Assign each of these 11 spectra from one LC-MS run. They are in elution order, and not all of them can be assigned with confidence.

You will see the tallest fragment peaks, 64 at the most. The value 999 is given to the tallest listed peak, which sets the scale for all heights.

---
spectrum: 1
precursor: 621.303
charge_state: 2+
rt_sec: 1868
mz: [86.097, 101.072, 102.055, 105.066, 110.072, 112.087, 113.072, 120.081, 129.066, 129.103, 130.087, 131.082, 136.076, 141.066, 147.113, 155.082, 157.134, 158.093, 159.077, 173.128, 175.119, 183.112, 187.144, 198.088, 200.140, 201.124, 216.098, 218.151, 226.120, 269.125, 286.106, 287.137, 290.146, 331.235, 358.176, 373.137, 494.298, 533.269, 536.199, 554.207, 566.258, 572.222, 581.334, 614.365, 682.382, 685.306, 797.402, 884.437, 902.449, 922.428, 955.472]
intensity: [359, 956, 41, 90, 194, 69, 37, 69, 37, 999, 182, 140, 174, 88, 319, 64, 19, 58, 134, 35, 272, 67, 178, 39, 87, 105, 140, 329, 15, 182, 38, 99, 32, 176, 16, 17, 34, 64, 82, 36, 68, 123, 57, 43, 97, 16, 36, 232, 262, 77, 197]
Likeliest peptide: ASQASDTSYIAK (confidence 0.99)
Order not shown by the fragments: A1-S2
Interpreted peaks: 129.103 -> y1-H2O, 101.072 -> immonium Q, 86.097 -> immonium L/I, 218.151 -> y2, 147.113 -> y1, 884.437 -> y8, 955.472 -> y9, 269.125 -> b3-H2O, 130.087 -> y1-NH3, 331.235 -> y3, 136.076 -> immonium Y, 216.098 -> int SQ, 131.082 -> a2, 159.077 -> b2, 201.124 -> y2-NH3, 287.137 -> b3, 682.382 -> y6, 141.066 -> b2-H2O, 200.140 -> y2-H2O, 533.269 -> y10-H2O++, 581.334 -> y5, 198.088 -> int SQ-H2O, 797.402 -> y7, 494.298 -> y4, 358.176 -> b4

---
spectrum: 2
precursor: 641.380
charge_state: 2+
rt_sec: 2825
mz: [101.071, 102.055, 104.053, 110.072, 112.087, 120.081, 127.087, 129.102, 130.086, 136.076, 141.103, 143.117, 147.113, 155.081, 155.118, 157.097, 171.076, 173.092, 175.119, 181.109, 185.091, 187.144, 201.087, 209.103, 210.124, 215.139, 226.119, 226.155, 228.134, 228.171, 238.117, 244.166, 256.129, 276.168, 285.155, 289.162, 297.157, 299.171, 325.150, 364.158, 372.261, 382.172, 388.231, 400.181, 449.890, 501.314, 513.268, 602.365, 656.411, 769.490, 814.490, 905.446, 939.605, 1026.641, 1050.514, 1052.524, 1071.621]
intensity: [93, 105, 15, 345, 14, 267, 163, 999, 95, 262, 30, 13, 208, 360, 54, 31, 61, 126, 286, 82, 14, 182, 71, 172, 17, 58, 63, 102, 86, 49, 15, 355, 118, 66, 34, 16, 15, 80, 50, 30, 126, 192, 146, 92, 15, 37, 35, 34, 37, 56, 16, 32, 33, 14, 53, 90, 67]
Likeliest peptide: (+26.02)-AGTSGLLNAVKPK (confidence 0.85)
Order not shown by the fragments: A1-G2, N8-V10
Interpreted peaks: 129.102 -> y1-H2O, 155.081 -> b2, 244.166 -> y2, 147.113 -> y1, 382.172 -> b5-H2O, 127.087 -> a2, 372.261 -> y3, 256.129 -> b3, 226.155 -> y2-H2O, 130.086 -> y1-NH3, 400.181 -> b5, 228.134 -> a3, 299.171 -> int LNA, 769.490 -> y7, 325.150 -> b4-H2O, 656.411 -> y6, 513.268 -> b6, 285.155 -> int NAV, 939.605 -> y9, 238.117 -> b3-H2O, 1026.641 -> y10

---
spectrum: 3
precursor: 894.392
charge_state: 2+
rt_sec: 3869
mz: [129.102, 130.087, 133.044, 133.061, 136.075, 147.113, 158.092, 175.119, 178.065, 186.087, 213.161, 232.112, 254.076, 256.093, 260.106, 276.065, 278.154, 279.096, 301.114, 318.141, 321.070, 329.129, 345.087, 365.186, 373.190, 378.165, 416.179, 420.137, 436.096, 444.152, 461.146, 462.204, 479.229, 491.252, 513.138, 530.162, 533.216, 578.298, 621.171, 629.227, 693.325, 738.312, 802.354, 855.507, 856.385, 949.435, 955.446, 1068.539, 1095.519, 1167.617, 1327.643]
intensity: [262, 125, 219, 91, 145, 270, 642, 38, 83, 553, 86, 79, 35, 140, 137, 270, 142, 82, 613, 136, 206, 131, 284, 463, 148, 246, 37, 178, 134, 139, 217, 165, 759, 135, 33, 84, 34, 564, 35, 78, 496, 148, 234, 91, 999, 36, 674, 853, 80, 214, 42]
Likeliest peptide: (+57.02)-GADC(+57.02)C(+57.02)VLVYDVNSMK (confidence 0.60) or GAD(+57.02)C(+57.02)C(+57.02)VLVYDVNSMK (confidence 0.10)
Positional isomers that this scan does not fully resolve.
Interpreted peaks under the best match: 856.385 -> y7, 1068.539 -> y9, 479.229 -> y4, 955.446 -> y8, 158.092 -> a2, 301.114 -> b3, 578.298 -> y5, 186.087 -> b2, 693.325 -> y6, 365.186 -> y3, 276.065 -> int DC(+57.02), 147.113 -> y1, 129.102 -> y1-H2O, 378.165 -> int VYD, 133.044 -> immonium C(cam), 461.146 -> b4, 1167.617 -> y10, 321.070 -> int C(+57.02)C(+57.02), 420.137 -> int C(+57.02)C(+57.02)V, 462.204 -> y4-NH3, 373.190 -> int C(+57.02)VL, 136.075 -> immonium Y, 278.154 -> y2, 260.106 -> int C(+57.02)V, 491.252 -> int LVYD, 436.096 -> int DC(+57.02)C(+57.02), 130.087 -> y1-NH3, 213.161 -> int VL, 279.096 -> int YD, 232.112 -> int C(+57.02)V-CO, 1327.643 -> y11, 416.179 -> int DVNS, 621.171 -> b5

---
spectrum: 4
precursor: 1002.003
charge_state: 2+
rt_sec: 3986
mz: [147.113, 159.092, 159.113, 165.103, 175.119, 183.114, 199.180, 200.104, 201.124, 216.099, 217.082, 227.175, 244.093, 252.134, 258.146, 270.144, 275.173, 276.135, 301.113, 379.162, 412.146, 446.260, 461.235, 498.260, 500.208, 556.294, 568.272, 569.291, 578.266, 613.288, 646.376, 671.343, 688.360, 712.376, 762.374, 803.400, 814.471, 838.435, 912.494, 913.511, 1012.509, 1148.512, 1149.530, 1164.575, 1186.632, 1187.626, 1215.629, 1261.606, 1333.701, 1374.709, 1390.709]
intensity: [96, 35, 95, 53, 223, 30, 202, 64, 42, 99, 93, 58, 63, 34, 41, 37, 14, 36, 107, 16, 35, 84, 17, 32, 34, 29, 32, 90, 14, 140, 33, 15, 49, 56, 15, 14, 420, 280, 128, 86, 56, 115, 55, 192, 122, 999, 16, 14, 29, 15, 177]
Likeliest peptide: AQGNEIGFGSEVPATVEAVK (confidence 0.90)
Order not shown by the fragments: A1-Q2, G3-E5, G9-V12, P13-A14, T15-V16, E17-V19
Interpreted peaks: 814.471 -> y8, 1390.709 -> y14, 613.288 -> b6, 1186.632 -> y12, 301.113 -> int GNE, 147.113 -> y1, 569.291 -> int PATVEA, 446.260 -> y4, 200.104 -> b2, 270.144 -> int PAT, 500.208 -> b5, 252.134 -> int PAT-H2O, 646.376 -> y6, 498.260 -> int PATVE, 1333.701 -> y13, 556.294 -> y11-H2O++

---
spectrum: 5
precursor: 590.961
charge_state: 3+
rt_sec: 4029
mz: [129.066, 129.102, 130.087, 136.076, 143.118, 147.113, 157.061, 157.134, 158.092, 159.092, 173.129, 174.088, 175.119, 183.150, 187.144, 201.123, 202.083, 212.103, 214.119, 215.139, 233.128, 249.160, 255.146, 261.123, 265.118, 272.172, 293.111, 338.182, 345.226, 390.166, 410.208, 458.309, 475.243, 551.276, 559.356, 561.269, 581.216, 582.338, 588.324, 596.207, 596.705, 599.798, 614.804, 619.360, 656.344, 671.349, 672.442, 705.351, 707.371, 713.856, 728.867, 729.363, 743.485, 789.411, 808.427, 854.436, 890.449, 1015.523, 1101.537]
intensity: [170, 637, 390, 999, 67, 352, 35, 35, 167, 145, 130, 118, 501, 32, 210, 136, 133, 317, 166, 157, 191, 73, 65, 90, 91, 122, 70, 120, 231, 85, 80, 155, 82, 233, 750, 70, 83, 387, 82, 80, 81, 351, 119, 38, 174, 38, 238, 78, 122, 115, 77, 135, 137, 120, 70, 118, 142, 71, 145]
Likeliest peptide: NSLDIPVVSPEPNVPR with a calcium ion in place of two protons (+37.947 Da); the site is not settled (confidence 0.40)
Interpreted peaks: 175.119 -> y1, 582.338 -> y5, 158.092 -> y1-NH3, 729.363 -> y13++ M+1, 202.083 -> b2, 272.172 -> y2, 614.804 -> y11++, 174.088 -> a2, 728.867 -> y13++, 255.146 -> y2-NH3, 671.349 -> y12++

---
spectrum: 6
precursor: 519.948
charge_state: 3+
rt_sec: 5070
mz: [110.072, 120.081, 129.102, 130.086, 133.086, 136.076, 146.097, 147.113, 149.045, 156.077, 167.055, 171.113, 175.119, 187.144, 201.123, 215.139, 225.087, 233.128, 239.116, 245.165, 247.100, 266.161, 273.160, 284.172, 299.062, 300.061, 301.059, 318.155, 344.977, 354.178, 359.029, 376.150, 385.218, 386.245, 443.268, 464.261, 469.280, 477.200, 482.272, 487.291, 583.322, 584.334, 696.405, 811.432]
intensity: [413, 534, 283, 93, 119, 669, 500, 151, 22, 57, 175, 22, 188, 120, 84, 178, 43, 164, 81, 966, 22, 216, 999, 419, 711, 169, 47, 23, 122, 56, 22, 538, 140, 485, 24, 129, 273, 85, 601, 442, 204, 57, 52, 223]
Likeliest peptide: (+26.02)-VFLTPYDLTPTHK (confidence 0.90)
Order not shown by the fragments: V1-F2, P5-Y6
Interpreted peaks: 273.160 -> b2, 245.165 -> a2, 136.076 -> immonium Y, 482.272 -> y4, 376.150 -> int PYD, 120.081 -> immonium F, 386.245 -> b3, 487.291 -> b4, 284.172 -> y2, 110.072 -> immonium H, 129.102 -> y1-H2O, 469.280 -> b4-H2O, 811.432 -> y7, 266.161 -> y2-H2O, 583.322 -> y5, 215.139 -> int LT, 233.128 -> y4-NH3++, 147.113 -> y1, 385.218 -> y3, 464.261 -> y4-H2O, 187.144 -> int LT-CO, 130.086 -> y1-NH3, 477.200 -> int TPYD, 239.116 -> int TH, 696.405 -> y6

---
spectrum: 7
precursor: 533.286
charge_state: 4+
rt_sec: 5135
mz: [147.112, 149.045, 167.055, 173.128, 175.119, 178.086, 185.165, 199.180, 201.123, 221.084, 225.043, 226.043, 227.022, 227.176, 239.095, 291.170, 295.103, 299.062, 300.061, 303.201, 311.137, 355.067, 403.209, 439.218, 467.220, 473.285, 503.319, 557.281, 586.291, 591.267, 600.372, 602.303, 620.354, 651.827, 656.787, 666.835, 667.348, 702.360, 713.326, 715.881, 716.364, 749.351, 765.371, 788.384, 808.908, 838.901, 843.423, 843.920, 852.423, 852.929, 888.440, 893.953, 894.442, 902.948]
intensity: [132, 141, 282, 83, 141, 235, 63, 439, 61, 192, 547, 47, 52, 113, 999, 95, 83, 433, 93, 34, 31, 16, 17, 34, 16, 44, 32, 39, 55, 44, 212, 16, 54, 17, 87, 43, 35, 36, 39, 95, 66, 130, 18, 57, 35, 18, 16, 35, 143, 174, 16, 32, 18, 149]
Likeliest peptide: IIVTSADVLHSWAVPSLGVK, carrying a calcium ion in place of two protons (+37.947 Da) at an undetermined site (confidence 0.40)
Interpreted peaks: 199.180 -> a2, 600.372 -> y6, 852.929 -> y16++ M+1, 902.948 -> y17++, 852.423 -> y16++, 147.112 -> y1, 227.176 -> b2, 808.908 -> y15++, 843.920 -> y16-NH3++, 303.201 -> y3, 893.953 -> y17-H2O++, 503.319 -> y5, 894.442 -> y17-NH3++, 602.303 -> y17+++, 843.423 -> y16-H2O++

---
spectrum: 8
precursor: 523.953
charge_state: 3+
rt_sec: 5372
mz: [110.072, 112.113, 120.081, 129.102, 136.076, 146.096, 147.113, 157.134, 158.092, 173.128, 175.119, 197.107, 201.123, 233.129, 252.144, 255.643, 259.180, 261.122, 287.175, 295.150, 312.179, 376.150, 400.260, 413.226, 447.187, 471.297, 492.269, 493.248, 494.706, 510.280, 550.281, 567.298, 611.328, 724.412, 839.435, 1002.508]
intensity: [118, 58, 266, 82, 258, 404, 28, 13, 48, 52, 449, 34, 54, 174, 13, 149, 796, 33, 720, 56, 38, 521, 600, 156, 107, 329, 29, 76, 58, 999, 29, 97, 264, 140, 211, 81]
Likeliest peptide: (+26.02)-LFLAPYDLTPTHR (confidence 0.90)
Order not shown by the fragments: L1-F2
Interpreted peaks: 510.280 -> y4, 259.180 -> a2, 287.175 -> b2, 400.260 -> b3, 376.150 -> int PYD, 175.119 -> y1, 471.297 -> b4, 120.081 -> immonium F, 611.328 -> y5, 136.076 -> immonium Y, 839.435 -> y7, 233.129 -> int PY-CO, 413.226 -> y3, 255.643 -> y4++, 724.412 -> y6, 110.072 -> immonium H, 447.187 -> int APYD, 1002.508 -> y8, 493.248 -> y4-NH3, 112.113 -> a1, 295.150 -> y2-NH3, 158.092 -> y1-NH3, 312.179 -> y2, 261.122 -> int PY, 492.269 -> y4-H2O, 550.281 -> y9++

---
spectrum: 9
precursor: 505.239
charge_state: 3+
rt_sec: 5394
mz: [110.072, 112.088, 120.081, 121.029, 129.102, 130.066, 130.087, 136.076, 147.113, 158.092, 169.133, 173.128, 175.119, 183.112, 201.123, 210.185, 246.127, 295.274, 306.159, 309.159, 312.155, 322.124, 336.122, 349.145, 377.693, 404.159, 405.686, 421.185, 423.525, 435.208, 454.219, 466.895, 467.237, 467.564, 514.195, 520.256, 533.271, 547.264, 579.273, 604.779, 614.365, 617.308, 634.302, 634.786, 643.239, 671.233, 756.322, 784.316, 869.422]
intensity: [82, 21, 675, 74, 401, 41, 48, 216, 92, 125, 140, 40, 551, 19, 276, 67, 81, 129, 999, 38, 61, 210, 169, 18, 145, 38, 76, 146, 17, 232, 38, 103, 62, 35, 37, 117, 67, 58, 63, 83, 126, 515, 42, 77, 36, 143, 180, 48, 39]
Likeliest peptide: DLQFELIPVDMR + a calcium ion in place of two protons (+37.947 Da) (site open) (confidence 0.90)
Interpreted peaks: 306.159 -> y2, 120.081 -> immonium F, 175.119 -> y1, 617.308 -> y5, 201.123 -> a2, 756.322 -> a6, 421.185 -> y3, 671.233 -> b5, 158.092 -> y1-NH3, 520.256 -> y4, 466.895 -> y11+++, 634.786 -> y10-NH3++, 579.273 -> y9++, 312.155 -> int PVD, 784.316 -> b6, 634.302 -> y10-H2O++, 309.159 -> y5++, 404.159 -> y3-NH3, 643.239 -> a5, 112.088 -> immonium R-NH3

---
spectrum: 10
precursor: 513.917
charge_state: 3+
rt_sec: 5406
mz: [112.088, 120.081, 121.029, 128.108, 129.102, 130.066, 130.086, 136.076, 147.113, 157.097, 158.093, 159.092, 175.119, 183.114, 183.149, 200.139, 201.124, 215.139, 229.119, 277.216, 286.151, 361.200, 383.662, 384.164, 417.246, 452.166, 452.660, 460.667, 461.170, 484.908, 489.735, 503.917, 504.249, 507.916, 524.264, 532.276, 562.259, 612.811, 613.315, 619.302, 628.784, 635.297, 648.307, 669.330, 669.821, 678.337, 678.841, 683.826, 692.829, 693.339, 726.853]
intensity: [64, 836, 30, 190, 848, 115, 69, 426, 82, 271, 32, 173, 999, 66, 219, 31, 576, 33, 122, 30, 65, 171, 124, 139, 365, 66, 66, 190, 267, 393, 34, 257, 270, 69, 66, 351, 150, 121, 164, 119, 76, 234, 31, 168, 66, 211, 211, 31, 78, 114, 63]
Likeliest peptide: SPMSIIILDDIER + a calcium ion in place of two protons (+37.947 Da) (site open) (confidence 0.90)
Interpreted peaks: 175.119 -> y1, 484.908 -> y12+++, 417.246 -> y3, 532.276 -> y4, 157.097 -> a2, 504.249 -> y8-NH3++, 678.841 -> y11++ M+1, 678.337 -> y11++, 669.330 -> y11-H2O++, 613.315 -> y10++ M+1, 612.811 -> y10++, 507.916 -> precursor-H2O+++, 669.821 -> y11-NH3++, 286.151 -> y2-H2O, 112.088 -> immonium R-NH3, 726.853 -> y12++, 158.093 -> y1-NH3

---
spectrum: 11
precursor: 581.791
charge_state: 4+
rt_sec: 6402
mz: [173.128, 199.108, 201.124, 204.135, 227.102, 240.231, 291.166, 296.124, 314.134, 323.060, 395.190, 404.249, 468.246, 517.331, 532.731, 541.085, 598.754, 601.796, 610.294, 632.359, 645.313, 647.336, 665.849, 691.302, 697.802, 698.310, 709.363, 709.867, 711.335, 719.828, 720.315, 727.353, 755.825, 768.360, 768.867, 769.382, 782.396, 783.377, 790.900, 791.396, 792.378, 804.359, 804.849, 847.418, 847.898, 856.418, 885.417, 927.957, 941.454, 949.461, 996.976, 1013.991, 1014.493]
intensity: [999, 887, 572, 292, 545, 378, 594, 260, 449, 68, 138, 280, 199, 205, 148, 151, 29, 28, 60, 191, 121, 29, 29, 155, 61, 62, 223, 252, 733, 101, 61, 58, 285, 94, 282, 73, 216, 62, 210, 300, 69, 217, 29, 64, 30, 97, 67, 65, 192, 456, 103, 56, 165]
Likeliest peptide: VTPESVMYSYGTLLLDLLSGK with a calcium ion in place of two protons (+37.947 Da) (unlocalised) (confidence 0.90)
Interpreted peaks: 173.128 -> a2, 291.166 -> y3, 201.124 -> b2, 949.461 -> y17++, 314.134 -> int PES, 791.396 -> y14++ M+1, 204.135 -> y2, 404.249 -> y4, 296.124 -> int PES-H2O, 709.867 -> y13++ M+1, 709.363 -> y13++, 782.396 -> y14-NH3++, 790.900 -> y14++, 517.331 -> y5, 856.418 -> y15++, 847.418 -> y15-H2O++, 783.377 -> y7, 1013.991 -> y18++, 847.898 -> y15-NH3++, 665.849 -> y12++

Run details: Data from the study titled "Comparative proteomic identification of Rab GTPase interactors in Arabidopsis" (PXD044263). The sample was obtained from Arabidopsis thaliana. Conditions of this sample: strain: Col-0; material: roots; treatment: naphthyl acetic acid; dose: 5 µM; time: 3 days after treatment (17 days growth); medium: 0.3x Murashige and Skoog, 1% sucrose, liquid; extract: anti-GFP co-immunoprecipitation of crosslinked microsomes. The digest was prepared with trypsin. MS used: Q Exactive.